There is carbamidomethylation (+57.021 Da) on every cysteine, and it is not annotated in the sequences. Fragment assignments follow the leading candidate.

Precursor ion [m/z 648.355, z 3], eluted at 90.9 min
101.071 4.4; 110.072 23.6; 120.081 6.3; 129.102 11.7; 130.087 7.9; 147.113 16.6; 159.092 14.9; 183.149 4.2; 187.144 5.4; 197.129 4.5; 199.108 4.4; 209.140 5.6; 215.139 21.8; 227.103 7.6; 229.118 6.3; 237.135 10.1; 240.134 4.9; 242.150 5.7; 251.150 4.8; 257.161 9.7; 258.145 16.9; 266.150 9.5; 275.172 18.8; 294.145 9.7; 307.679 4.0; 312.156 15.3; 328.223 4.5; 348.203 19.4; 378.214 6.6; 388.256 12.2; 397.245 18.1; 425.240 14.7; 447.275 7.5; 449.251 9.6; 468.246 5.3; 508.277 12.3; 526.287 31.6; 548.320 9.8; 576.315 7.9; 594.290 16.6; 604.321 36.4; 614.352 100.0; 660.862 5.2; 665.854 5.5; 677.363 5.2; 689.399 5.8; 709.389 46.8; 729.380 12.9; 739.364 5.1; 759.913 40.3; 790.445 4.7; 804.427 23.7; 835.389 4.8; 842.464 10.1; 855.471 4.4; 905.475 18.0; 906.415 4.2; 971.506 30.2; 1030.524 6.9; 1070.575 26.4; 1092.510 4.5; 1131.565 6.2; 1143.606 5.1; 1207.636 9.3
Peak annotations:
| m/z | ion |
|---|---|
| 147.11 | y(1) +K |
| 275.17 | y(2) +Q |
| 388.26 | y(3) +I |
| 614.35 | y(5) +PE |
| 307.68 | y(5)++ |
| 729.38 | y(6) +D |
| 842.46 | y(7) +I |
| 971.51 | y(8) +E |
| 1070.58 | y(9) +V |
| 1207.64 | y(10) +H |
| 604.32 | y(10)++ |
| 660.86 | y(11)++ +L |
| 709.39 | y(12)++ +P |
| 759.91 | y(13)++ +T |
| 312.16 | b(3) +(-17.03)-QSL |
| 425.24 | b(4) +L |
| 526.29 | b(5) +T |
| 129.10 | y(1)-H2O |
| 130.09 | y(1)-NH3 |
| 257.16 | y(2)-H2O |
| 258.15 | y(2)-NH3 |
| 294.15 | b(3)-H2O |
| 508.28 | b(5)-H2O |
| 855.47 | b(8)-H2O |
| 397.25 | a(4) |
| 187.14 | internal-LT-CO |
| 197.13 | internal-LT-H2O |
| 199.11 | internal-TP |
| 209.14 | internal-HV-CO |
| 215.14 | internal-LT |
| 227.10 | internal-PE |
| 229.12 | internal-VE |
| 237.14 | internal-HV |
| 242.15 | internal-IQ |
| 251.15 | internal-LH |
| 328.22 | internal-LLT |
| 348.20 | internal-PLH |
| 447.28 | internal-PLHV |
| 449.25 | internal-TPLH |
| 468.25 | internal-PEIQ |
| 576.32 | internal-PLHVE |
| 689.40 | internal-PLHVEI |
| 101.07 | Q immonium |
| 110.07 | H immonium |
First choice: (-17.03)-QSLLTPLHVEIDPEIQK
Estimated confidence: 0.99
Formula: C88H143N21O28
Protein: Keratin, type II cytoskeletal 4 (KRT4, P19013)
Position in protein: 116-132
Taxon: Homo sapiens
Precursor neutral mass: 1942.043 Da
Stretches of unproven order: Q1-L3, P13-E14

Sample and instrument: Species of origin: Homo sapiens. Conditions of this sample: material: saliva; clinical group: healthy; fraction: 2. Fragment ions were generated by HCD.